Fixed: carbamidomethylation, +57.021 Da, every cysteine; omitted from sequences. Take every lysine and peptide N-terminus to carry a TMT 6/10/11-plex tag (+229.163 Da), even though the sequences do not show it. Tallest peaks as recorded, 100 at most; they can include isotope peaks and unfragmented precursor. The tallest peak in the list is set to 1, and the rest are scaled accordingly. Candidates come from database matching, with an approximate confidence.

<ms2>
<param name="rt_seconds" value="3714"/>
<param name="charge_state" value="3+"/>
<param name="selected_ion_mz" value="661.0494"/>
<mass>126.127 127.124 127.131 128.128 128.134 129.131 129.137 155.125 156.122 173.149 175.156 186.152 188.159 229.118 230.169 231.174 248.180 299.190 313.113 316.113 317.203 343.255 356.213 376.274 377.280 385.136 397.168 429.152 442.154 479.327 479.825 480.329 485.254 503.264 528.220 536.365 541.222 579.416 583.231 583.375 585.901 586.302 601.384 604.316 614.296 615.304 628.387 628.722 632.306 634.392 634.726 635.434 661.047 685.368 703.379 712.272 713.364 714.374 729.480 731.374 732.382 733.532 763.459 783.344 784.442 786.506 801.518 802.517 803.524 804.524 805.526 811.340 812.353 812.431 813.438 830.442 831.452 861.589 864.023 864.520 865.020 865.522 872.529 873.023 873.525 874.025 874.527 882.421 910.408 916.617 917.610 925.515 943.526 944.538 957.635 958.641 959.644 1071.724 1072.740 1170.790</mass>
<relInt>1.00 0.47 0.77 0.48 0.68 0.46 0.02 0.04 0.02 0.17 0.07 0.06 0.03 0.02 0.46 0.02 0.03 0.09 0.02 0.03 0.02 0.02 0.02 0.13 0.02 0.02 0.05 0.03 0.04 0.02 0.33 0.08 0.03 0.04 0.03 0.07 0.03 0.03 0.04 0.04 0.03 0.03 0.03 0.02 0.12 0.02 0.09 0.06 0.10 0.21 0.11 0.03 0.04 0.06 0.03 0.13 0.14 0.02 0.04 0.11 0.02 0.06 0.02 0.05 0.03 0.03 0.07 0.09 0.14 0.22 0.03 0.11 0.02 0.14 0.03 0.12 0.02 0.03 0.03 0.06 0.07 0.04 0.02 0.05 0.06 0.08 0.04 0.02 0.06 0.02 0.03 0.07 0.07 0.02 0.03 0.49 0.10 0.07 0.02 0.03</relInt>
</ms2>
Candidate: S[Phospho]GEEVVIPQKK, high
Modified residues: phosphorylation on S1; Chemical formula: C77[13C]12H153N17[15N]3O27P; Source protein: Nucleolin (NCL, P19338); Protein positions: 42-52; Protein's organism: Homo sapiens; Peptide ends: one end was not made by the enzyme; Order not fixed by the main ion series: G2-E3
Assigned peaks: 126.13 reporter ion, 127.12 reporter ion, 127.13 reporter ion, 128.13 reporter ion, 128.13 reporter ion, 129.13 reporter ion, 129.14 reporter ion, 230.17 tag ion, 231.17 tag ion M+1, 316.11 internal GEE, 356.21 b2-H3PO4, 376.27 y1, 377.28 y1 M+1, 397.17 b1, 479.83 y4(2+), 480.33 y4(2+) M+1, 485.25 b3-H3PO4, 536.37 y5(2+), 583.23 b3, 583.38 internal PQK, 585.90 y6(2+), 614.30 b4-H3PO4, 615.30 b4-H3PO4 M+1, 628.39 precursor-H3PO4(3+), 628.72 precursor-H3PO4(3+) M+1, 635.43 y7(2+), 661.05 precursor(3+), 712.27 b4, 713.36 b5-H3PO4, 733.53 y2, 783.34 a5, 811.34 b5, 812.43 b6-H3PO4, 813.44 b6-H3PO4 M+1, 861.59 y3, 910.41 b6, 925.52 b7-H3PO4, 958.64 y4, 959.64 y4 M+1, 1071.72 y5, 1170.79 y6

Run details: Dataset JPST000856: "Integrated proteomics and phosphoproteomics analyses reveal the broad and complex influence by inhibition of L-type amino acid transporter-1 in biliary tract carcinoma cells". The sample originates from Homo sapiens. Conditions of this sample: strain: HuCCT1; material: biliary tract cancer cells; extract: IMAC phosphopeptide enrichment. Digestion protease: trypsin. Spectra were acquired on Q Exactive.